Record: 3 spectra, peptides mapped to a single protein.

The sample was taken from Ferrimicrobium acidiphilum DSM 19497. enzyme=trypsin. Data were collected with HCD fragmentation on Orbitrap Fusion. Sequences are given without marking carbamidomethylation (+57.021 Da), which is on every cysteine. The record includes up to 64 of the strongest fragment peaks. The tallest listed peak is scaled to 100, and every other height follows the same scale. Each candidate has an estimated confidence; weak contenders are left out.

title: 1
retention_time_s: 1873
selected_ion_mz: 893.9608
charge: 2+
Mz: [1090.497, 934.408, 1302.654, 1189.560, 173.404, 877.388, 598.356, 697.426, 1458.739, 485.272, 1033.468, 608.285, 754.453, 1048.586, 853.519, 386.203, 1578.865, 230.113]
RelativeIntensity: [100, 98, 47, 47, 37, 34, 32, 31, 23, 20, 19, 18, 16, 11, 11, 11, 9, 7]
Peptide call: TGAVGVLVGVGPGN(deam)ACTTR
Posterior probability: 98%
Not ruled out: none
What each peak is:
- 230.113: b_3
- 386.203: b_5
- 485.272: b_6
- 598.356: b_7
- 608.285: y_5
- 697.426: b_8
- 754.453: b_9
- 853.519: b_10
- 877.388: y_8
- 934.408: y_9
- 1033.468: y_10
- 1090.497: y_11
- 1189.560: y_12
- 1302.654: y_13
- 1458.739: y_15

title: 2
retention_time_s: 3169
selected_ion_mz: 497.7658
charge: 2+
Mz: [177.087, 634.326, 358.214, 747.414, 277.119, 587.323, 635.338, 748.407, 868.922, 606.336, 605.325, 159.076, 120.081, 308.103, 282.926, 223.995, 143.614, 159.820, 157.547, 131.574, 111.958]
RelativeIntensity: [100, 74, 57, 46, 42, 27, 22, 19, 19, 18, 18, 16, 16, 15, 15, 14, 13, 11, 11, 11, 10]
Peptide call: FELPFLASA
Posterior probability: 99%
Not ruled out: none
What each peak is:
- 120.081: imm F
- 159.076: y_2-H2O
- 177.087: y_2
- 277.119: b_2
- 358.214: internal LPF
- 587.323: y_6-H2O
- 605.325: y_6
- 634.326: b_5
- 747.414: b_6

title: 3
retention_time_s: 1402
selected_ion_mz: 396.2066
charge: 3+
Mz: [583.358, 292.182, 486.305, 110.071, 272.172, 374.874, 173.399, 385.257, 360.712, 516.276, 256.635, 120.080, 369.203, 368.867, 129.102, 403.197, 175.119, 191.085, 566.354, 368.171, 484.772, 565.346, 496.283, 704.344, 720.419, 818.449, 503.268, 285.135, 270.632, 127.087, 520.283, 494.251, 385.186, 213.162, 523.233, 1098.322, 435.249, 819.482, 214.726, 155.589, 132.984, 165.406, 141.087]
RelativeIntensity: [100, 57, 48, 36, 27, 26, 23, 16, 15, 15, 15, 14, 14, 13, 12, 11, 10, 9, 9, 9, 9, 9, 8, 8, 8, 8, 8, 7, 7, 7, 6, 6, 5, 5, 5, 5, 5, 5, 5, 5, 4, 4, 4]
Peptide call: M(ox)ATFHPTLPR
Posterior probability: 99%
Not ruled out: none
What each peak is:
- 110.071: imm H
- 120.080: imm F
- 175.119: y_1
- 191.085: a_2
- 272.172: y_2
- 285.135: internal FH
- 292.182: y_5²⁺
- 360.712: y_6²⁺
- 374.874: precursor-CH4SO³⁺
- 385.257: y_3
- 403.197: b_4-CH4SO
- 484.772: y_8²⁺
- 486.305: y_4
- 565.346: y_5-H2O
- 583.358: y_5
- 720.419: y_6

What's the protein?
Putative oxidoreductase (FEAC_05060, A0A0D8FWX2).

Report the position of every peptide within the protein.
FELPFLASA (46-54), TGAVGVLVGVGPGNACTTR (207-225), MATFHPTLPR (302-311).

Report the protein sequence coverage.
Coverage = 38/387 residues = 10%.